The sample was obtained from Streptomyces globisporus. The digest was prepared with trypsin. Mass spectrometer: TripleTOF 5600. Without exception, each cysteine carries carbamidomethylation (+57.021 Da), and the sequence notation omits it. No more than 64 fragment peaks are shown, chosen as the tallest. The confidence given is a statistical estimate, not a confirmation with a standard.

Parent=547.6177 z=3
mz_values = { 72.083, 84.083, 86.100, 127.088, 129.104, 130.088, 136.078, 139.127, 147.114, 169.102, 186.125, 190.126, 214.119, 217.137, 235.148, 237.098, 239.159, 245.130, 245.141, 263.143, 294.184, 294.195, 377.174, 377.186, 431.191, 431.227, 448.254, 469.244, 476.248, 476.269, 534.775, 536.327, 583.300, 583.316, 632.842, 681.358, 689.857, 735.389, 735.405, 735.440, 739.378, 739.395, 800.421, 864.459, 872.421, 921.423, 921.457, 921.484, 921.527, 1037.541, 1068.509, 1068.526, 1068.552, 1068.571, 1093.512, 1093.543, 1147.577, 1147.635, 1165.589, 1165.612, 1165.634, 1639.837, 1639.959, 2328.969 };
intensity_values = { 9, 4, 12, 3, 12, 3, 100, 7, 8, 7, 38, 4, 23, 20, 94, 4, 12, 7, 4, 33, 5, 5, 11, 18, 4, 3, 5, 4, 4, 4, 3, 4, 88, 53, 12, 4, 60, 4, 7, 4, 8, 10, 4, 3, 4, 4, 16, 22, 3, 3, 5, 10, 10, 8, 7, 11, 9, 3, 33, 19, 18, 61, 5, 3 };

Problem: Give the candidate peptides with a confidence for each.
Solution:
#1 YVNVPFGEAQNKFK (prob. 99%)

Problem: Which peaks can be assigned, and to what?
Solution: 147.114 [y1], 294.184 [y2], 536.327 [y4], 735.405 [y6], 864.459 [y7], 921.484 [y8], 1068.552 [y9], 534.775 [y9^2+], 1165.589 [y10], 583.300 [y10^2+], 632.842 [y11^2+], 689.857 [y12^2+], 739.395 [y13^2+], 263.143 [b2], 377.186 [b3], 476.248 [b4], 129.104 [y1-H2O], 130.088 [y1-NH3], 1147.577 [y10-H2O], 681.358 [y12-NH3^2+], 245.130 [b2-H2O], 235.148 [a2], 448.254 [a4], 186.125 [internal-VN-CO], 214.119 [internal-VN], 431.191 [internal-PFGE], 72.083 [imm. V], 136.078 [imm. Y]

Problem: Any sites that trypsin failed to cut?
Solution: missed=1; after K12.